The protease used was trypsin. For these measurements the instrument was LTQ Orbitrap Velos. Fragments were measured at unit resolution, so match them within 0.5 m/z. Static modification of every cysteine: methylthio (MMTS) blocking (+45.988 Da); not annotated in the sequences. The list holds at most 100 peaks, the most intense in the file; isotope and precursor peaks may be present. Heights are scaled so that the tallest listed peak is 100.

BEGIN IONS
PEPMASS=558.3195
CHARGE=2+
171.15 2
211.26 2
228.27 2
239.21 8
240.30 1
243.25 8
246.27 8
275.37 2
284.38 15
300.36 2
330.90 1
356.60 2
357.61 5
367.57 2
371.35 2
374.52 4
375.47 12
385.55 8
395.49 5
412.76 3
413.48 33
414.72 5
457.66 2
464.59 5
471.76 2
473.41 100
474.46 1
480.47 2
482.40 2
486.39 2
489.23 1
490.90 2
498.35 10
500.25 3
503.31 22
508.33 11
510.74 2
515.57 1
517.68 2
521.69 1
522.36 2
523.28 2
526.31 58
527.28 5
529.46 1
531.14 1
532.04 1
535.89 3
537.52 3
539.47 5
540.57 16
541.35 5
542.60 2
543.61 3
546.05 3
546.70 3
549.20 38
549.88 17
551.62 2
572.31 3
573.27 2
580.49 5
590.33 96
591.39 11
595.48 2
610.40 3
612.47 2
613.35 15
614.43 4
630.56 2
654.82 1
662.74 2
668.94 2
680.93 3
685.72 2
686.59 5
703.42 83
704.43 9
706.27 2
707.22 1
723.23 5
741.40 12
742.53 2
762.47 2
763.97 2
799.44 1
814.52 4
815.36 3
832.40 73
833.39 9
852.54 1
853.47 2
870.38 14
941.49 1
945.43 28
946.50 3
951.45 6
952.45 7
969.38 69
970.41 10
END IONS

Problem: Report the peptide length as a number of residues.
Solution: It contains 10 residues.

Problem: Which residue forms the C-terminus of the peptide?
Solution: Lysine (K)

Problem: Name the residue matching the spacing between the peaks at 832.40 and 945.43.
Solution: The two peaks differ by 113.03; this matches leucine or isoleucine (L/I), residue mass 113.08.

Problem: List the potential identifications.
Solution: GLLEISQEVK
Match confidence: 0.99

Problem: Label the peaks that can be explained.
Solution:
ion	m/z
y2	246.27
y3	375.47
y4	503.31
y5	590.33
y6	703.42
y7	832.40
y8	945.43
y8(2+)	473.41
b2	171.15
b3	284.38
b4	413.48
b5	526.31
b6	613.35
b7	741.40
b8	870.38
b9	969.38
y5-H2O	572.31
y7-H2O	814.52
b5-H2O	508.33
b6-H2O	595.48
b9-H2O	951.45
b9-NH3	952.45
a5	498.35
precursor-H2O(2+)	549.20
b5 isotope	527.28
y5 isotope	591.39
b6 isotope	614.43
y6 isotope	704.43
b7 isotope	742.53
y7 isotope	833.39
y8 isotope	946.50
b9 isotope	970.41

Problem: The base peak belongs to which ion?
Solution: What appears at m/z 473.41 is y8(2+), namely the last 8 residues (LEISQEVK), charge 2+.

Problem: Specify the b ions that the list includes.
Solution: b2, b3, b4, b5, b6, b7, b8 and b9.

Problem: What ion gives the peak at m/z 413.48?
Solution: Assignment for m/z 413.48: b4, i.e. the first 4 residues (GLLE), charge 1+.